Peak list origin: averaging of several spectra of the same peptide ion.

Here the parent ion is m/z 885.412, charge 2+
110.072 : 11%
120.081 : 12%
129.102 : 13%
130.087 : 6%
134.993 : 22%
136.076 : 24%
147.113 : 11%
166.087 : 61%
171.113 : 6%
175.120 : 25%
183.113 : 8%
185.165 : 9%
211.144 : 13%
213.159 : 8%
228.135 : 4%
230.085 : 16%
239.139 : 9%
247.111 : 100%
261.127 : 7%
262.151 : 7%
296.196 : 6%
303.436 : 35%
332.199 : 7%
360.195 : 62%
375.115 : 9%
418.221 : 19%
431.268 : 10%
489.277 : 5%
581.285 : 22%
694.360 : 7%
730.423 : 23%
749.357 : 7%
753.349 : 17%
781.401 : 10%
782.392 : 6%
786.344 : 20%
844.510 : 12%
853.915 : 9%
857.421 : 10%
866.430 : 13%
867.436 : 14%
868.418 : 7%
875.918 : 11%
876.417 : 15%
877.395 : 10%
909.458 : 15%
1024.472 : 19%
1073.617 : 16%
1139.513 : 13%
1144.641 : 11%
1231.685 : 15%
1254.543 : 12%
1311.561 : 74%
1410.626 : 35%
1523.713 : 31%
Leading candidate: VM[Oxidation]IVGDDDQSIYGWR 0.99
Modified residues: oxidation on M2 | Chemical formula: C77H116N20O26S | Calculated monoisotopic mass: 1768.8090 Da | Matched intensity: 54% | Bonds covered: 11 of 14 | Species: Escherichia coli | Stretches of unproven order: V1-M2, G13-W14
Fragment assignments:
y1: 175.120
y3: 418.221
y4: 581.285
y5: 694.360
y6: 781.401
y7: 909.458
y9: 1139.513
y10: 1254.543
y11: 1311.561
y12: 1410.626
y13: 1523.713
b2: 247.111
b3: 360.195
y13-H2O²⁺: 753.349
b2-CH4SO: 183.113
b3-CH4SO: 296.196
a3: 332.199
parent-H2O²⁺: 876.417
IV-CO internal: 185.165
IV internal: 213.159
M[Oxidation]I internal: 261.127
imm(Y): 136.076
y6 13C: 782.392

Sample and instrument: The sample analysed here came from Escherichia coli. For these spectra the fragmentation method was HCD.